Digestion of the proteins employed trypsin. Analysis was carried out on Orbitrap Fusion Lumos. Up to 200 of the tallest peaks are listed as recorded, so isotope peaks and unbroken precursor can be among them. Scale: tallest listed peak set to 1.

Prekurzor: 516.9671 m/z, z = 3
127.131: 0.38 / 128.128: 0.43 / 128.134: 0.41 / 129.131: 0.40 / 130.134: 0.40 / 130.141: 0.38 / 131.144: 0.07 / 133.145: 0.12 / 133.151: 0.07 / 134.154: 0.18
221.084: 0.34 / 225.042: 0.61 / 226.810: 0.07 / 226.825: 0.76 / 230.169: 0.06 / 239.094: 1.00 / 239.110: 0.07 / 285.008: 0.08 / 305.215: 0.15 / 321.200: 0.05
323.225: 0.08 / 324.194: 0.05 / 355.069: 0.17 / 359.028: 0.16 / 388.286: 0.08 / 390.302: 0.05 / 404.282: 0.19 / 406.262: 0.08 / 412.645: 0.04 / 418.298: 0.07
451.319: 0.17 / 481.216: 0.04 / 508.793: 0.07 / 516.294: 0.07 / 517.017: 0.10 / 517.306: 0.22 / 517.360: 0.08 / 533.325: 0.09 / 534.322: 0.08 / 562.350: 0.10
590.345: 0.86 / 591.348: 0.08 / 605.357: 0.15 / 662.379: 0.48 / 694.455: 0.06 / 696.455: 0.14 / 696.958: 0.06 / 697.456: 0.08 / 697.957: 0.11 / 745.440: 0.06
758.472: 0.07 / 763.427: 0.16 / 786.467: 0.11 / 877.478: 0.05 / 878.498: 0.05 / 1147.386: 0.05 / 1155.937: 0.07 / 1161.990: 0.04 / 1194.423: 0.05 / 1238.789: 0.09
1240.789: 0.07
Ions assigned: 451.319 y1 +K(tmtpro), 605.357 y3 +N(-nh3)G, 662.379 y4 +G, 763.427 y5 +T, 508.793 y8++ +GPV, 418.298 b1 +(tmtpro)-L, 533.325 b2 +D, 590.345 b3 +G, 786.467 b5 +PV, 390.302 a1, 562.350 a3, 758.472 a5, 305.215 tag ion, 127.131 reporter, 128.128 reporter, 128.134 reporter, 129.131 reporter, 130.134 reporter, 130.141 reporter, 131.144 reporter, 133.145 reporter, 133.151 reporter, 134.154 reporter, 591.348 b3 13C
Possible identities:
1) (tmtpro)-LDGPVTGN(-nh3)GK(tmtpro) (0.70)
Observed mass: 1547.879 Da